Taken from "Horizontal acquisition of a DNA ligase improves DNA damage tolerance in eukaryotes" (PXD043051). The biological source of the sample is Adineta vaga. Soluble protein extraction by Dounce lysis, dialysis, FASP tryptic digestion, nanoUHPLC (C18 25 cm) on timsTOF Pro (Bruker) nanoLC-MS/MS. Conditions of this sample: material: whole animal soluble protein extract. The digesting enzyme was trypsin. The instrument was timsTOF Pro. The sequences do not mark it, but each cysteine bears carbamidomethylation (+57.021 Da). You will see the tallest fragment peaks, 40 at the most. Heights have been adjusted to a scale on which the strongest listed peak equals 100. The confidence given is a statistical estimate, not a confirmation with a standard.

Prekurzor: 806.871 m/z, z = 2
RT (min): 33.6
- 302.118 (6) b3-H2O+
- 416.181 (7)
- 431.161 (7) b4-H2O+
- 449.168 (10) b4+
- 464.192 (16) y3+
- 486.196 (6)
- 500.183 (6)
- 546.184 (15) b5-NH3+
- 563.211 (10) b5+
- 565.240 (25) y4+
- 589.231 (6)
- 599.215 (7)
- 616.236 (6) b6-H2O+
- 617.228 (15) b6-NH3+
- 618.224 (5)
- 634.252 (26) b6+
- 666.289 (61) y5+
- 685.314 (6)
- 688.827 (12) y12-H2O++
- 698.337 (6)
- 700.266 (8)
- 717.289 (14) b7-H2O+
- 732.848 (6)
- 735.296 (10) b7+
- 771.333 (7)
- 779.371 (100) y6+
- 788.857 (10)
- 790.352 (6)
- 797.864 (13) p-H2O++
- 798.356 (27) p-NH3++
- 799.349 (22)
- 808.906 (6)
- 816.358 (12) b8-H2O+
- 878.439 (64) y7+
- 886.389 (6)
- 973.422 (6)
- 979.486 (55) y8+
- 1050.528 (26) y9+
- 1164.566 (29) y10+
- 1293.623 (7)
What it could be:
- MSTENATVLTTCER [firm]
Backbone bonds with an ion: 8 of 13 | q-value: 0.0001 | Order not fixed by the main ion series: M1-E4, C12-R14